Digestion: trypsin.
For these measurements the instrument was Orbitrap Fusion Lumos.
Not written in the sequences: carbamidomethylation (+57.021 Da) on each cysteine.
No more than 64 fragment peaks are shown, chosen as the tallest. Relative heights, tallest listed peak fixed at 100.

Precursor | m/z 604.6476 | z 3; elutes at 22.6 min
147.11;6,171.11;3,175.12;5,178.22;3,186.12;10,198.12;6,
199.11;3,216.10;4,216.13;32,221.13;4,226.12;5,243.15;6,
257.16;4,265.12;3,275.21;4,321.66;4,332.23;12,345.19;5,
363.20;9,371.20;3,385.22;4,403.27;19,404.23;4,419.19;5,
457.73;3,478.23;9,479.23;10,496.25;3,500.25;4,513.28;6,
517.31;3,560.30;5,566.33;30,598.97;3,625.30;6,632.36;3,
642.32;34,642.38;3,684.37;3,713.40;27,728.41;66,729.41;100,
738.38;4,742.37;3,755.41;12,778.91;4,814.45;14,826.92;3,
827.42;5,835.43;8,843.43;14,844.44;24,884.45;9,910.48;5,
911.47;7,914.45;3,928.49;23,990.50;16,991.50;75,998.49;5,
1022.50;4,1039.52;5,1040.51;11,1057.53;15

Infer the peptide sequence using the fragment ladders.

For the precursor at m/z 604.6476 in charge state 3+, the neutral mass is 1810.921 Da.

y series, reading in from the C-terminus, initial value water plus a proton (19.018):
y1 147.11: +128.09 = K
y2 275.21: +128.10 = K
y3 332.23: +57.02 = G
y4 403.27: +71.04 = A
y5 566.33: +163.06 = Y
y6 713.40: +147.07 = F
y7 814.45: +101.05 = T
y8 928.49: +114.04 = N
y9 1057.53: +129.04 = E
MH+ exceeds the last y ion by 754.40, corresponding to residues left unassigned

Here is the b series, read from the N-terminus and starting from a proton (1.007):
b(n) 385.22: +384.21 = residues left unassigned
b(n) 513.28: +128.06 = Q
b(n) 642.32: +129.04 = E
b(n) 755.41: +113.09 = L/I
b(n) 884.45: +129.04 = E
b(n) 998.49: +114.04 = N

That gives [gap 384.21]QELENTFYAGKK; these steps do not settle the rest. L = Leu or Ile.

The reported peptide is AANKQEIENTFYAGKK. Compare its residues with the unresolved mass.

The gap of 384.21 is AANK, calculated 384.212.
The peptide's calculated mass is 1810.921 Da.

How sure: very strong, 99%
Peak annotations: [(147.11, "y(1)"), (275.21, "y(2)"), (332.23, "y(3)"), (403.27, "y(4)"), (566.33, "y(5)"), (713.40, "y(6)"), (814.45, "y(7)"), (928.49, "y(8)"), (1057.53, "y(9)"), (835.43, "y(14) 2+"), (385.22, "b(4)"), (513.28, "b(5)"), (642.32, "b(6)"), (321.66, "b(6) 2+"), (755.41, "b(7)"), (884.45, "b(8)"), (998.49, "b(9)"), (910.48, "y(8)-H2O"), (911.47, "y(8)-NH3"), (1039.52, "y(9)-H2O"), (1040.51, "y(9)-NH3"), (826.92, "y(14)-NH3 2+"), (496.25, "b(5)-NH3"), (625.30, "b(6)-NH3"), (738.38, "b(7)-NH3"), (598.97, "parent-NH3 3+"), (257.16, "internal-AGK"), (371.20, "internal-NKQ"), (500.25, "internal-NKQE"), (827.42, "y(14)-NH3 2+ isotope")]